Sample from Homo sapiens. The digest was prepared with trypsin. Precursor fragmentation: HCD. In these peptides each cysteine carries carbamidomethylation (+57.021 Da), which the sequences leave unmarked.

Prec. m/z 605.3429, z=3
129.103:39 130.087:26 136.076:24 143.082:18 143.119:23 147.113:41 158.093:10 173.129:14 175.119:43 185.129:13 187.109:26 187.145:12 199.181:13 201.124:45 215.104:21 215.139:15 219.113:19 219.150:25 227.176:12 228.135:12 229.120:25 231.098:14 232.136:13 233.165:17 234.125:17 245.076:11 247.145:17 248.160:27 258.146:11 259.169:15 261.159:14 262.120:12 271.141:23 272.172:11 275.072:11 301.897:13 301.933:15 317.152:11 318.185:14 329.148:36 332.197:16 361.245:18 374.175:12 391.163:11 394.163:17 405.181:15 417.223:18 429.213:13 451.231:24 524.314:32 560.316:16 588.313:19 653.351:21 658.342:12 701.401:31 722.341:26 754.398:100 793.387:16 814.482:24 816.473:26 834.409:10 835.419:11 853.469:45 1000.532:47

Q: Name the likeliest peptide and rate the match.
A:
* AAQVFALLFVTEYLTK 0.99

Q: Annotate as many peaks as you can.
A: 129.103: y1-H2O, 130.087: y1-NH3, 136.076: imm(Y), 143.082: b2, 147.113: y1, 248.160: y2, 271.141: b3, 332.197: internal FAL, 361.245: y3, 394.163: internal TEY, 524.314: y4, 560.316: a6, 588.313: b6, 653.351: y5, 701.401: b7, 754.398: y6, 814.482: b8, 853.469: y7, 1000.532: y8

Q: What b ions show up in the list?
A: b2, b3, b6, b7 and b8.

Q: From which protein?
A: Exportin-T (XPOT, O43592), residues 105 to 120.

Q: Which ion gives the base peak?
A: m/z: 754.398 | Ion: y6 | Description: the last 6 residues (TEYLTK), charge 1+